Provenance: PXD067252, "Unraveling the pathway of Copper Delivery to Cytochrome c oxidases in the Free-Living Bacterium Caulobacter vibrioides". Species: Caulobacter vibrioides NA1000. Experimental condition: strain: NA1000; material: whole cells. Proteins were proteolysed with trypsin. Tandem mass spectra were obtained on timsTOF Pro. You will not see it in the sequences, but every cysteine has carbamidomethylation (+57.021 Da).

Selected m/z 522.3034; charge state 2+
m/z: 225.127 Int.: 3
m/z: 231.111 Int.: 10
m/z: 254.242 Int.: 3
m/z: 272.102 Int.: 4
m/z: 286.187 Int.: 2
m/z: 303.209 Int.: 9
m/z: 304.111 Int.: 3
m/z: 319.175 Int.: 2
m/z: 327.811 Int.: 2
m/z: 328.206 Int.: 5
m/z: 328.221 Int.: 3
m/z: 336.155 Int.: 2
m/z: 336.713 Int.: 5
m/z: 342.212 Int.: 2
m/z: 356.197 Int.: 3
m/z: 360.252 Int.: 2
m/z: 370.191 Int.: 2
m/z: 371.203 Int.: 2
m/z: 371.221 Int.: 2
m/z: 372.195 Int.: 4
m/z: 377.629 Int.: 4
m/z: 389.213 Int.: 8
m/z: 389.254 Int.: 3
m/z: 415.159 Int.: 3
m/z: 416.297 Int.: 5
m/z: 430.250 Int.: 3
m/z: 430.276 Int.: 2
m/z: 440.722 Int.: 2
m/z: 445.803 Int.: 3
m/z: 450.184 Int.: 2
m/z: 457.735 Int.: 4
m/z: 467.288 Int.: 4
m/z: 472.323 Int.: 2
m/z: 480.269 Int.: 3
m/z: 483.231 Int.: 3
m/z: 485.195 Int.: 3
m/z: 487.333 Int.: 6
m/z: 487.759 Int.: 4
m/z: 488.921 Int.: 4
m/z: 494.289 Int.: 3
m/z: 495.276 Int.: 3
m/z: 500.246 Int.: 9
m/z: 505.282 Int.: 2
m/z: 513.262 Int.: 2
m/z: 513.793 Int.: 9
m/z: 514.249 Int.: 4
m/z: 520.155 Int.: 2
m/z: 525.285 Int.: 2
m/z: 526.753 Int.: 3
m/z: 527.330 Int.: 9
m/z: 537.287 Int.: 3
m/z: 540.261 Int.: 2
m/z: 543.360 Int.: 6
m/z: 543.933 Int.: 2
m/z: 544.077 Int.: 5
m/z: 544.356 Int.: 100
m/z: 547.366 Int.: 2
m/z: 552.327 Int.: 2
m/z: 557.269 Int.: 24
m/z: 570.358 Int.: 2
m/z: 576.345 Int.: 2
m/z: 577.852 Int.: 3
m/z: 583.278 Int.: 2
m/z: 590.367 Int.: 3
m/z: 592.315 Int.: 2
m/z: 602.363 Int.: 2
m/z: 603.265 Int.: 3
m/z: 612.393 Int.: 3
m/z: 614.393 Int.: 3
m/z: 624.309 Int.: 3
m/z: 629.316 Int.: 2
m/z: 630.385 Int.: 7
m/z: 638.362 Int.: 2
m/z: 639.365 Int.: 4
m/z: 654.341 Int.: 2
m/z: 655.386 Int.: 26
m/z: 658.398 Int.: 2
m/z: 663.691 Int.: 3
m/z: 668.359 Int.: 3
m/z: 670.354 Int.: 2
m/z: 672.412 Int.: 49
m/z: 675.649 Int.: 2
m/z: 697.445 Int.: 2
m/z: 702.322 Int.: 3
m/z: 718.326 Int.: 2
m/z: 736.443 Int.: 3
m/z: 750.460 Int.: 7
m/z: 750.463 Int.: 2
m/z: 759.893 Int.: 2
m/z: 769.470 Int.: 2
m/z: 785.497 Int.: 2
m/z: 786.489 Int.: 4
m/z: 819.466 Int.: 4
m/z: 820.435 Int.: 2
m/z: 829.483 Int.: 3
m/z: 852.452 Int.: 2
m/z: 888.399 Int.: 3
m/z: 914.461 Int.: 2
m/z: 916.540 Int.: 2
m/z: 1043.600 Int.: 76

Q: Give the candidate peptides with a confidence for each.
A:
* (pyro)-QFLQGALKR: secure, 99%

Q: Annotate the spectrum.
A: 544.356 is y5; 1043.600 is precursor; 672.412 is y6; 655.386 is y6-NH3; 557.269 is b5; 231.111 is a2; 527.330 is y5-NH3; 303.209 is y2; 513.793 is precursor-NH3++; 500.246 is b4; 487.333 is y4; 336.713 is y6++; 416.297 is y3; 372.195 is b3; 785.497 is y7; 286.187 is y2-NH3; 852.452 is b8-NH3

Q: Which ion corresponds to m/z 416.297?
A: At m/z 416.297 the ion is y3, which denotes the last 3 residues (LKR), charge 1+.

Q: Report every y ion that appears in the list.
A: y2, y3, y4, y5, y6 and y7.